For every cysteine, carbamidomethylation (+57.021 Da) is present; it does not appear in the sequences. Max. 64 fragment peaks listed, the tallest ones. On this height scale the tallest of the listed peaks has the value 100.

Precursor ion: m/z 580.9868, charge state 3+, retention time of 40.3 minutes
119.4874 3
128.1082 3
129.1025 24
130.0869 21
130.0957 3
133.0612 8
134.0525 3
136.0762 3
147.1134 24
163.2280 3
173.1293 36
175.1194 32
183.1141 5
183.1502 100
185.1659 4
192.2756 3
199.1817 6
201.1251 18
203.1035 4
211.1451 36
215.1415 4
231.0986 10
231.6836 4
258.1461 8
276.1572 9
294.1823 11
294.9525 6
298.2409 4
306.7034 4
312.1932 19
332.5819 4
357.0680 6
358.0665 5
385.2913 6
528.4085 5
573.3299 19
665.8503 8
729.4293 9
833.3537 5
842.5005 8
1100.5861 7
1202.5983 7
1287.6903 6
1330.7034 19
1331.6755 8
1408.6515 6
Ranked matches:
  PLTVTEEEIRPSLEK, probability 99%
Formula: C76H129N19O27; Calculated mass: 1739.9305 Da; Precursor error: +4.6 ppm; Intensity explained: 71%; Species: Homo sapiens
Fragment ions: {"129.1025": "y1-H2O", "130.0869": "y1-NH3", "147.1134": "y1", "173.1293": "int(TV-CO)", "183.1141": "int(TV-H2O)", "183.1502": "a2", "201.1251": "int(TV)", "203.1035": "int(TE-CO)", "211.1451": "b2", "215.1415": "int(LT)", "231.0986": "int(TE)", "258.1461": "y2-H2O", "276.1572": "y2", "294.1823": "b3-H2O", "312.1932": "b3", "573.3299": "y5", "665.8503": "y11^2", "729.4293": "y6", "1330.7034": "y11"}

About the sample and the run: Species of origin: Homo sapiens. MS2 fragmentation method: HCD.